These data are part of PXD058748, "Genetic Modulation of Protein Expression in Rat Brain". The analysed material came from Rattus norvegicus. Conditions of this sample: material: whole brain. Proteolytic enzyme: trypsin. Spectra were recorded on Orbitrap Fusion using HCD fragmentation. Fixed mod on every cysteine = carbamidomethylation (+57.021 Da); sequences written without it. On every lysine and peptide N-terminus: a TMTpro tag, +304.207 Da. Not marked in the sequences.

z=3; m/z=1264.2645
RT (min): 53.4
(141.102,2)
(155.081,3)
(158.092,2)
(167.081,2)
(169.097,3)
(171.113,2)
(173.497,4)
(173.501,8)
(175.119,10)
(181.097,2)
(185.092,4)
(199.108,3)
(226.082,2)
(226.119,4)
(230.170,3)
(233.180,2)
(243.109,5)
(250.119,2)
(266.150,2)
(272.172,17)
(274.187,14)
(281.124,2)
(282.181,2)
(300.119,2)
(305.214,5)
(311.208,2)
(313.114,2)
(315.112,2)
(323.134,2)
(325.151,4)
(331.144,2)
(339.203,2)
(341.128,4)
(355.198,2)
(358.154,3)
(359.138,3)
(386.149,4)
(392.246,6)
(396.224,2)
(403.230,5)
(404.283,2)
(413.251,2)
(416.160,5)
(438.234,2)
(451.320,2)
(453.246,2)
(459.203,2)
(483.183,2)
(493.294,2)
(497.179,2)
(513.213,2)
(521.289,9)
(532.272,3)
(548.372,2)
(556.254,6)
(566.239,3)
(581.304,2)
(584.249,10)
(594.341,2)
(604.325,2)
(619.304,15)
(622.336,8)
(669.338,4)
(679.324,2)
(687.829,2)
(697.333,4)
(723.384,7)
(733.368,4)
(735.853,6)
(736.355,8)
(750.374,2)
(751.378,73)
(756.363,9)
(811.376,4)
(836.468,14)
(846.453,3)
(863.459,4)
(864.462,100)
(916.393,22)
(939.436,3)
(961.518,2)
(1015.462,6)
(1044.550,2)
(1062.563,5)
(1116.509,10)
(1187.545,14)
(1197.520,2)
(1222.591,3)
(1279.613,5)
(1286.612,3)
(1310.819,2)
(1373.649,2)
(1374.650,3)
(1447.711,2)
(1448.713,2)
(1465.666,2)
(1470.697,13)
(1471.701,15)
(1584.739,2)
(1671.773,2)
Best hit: SETEIPTCGPALNQSTESNPSVATVCHSEEVR
Probability: 99%
Runners-up: nothing close
Modifications: only the fixed ones; Formula: C149[13C]7H253N43[15N]2O60S2; Calculated mass: 3789.7746 Da; Share of listed intensity explained: 81%; Bonds covered: 25 of 31; Organism: Rattus norvegicus; Stretches of unproven order: P10-A11, L12-E17
Annotated peaks: 141.102 (PA-CO internal), 155.081 (GP internal), 158.092 (y1-NH3), 167.081 (PS-H2O internal), 169.097 (PA internal), 171.113 (VA internal), 175.119 (y1), 181.097 (PT-H2O internal), 185.092 (PS internal), 199.108 (PT internal), 226.119 (GPA internal), 243.109 (NQ internal), 274.187 (y2), 282.181 (PAL internal), 305.214 (intact tag), 315.112 (CGP internal), 339.203 (GPAL internal), 341.128 (PTC-H2O internal), 355.198 (PSVA internal), 359.138 (PTC internal), 386.149 (CGPA internal), 392.246 (b1), 396.224 (PALN internal), 403.230 (y3), 416.160 (PTCG internal), 483.183 (HSEE internal), 493.294 (a2), 513.213 (PTCGP internal), 521.289 (b2), 532.272 (y4), 584.249 (PTCGPA internal), 594.341 (a3), 604.325 (b3-H2O), 619.304 (y5), 622.336 (b3), 723.384 (a4), 733.368 (b4-H2O), 735.853 (y13 2+), 736.355 (y13 2+ M+1), 751.378 (b4), 756.363 (y6), 836.468 (a5), 846.453 (b5-H2O), 864.462 (b5), 916.393 (y7), 961.518 (b6), 1015.462 (y8), 1044.550 (b7-H2O), 1062.563 (b7), 1116.509 (y9), 1187.545 (y10), 1222.591 (b8), 1279.613 (b9), 1286.612 (y11), 1373.649 (y12), 1374.650 (y12 M+1), 1447.711 (b11), 1448.713 (b11 M+1), 1470.697 (y13), 1471.701 (y13 M+1), 1584.739 (y14), 1671.773 (y15)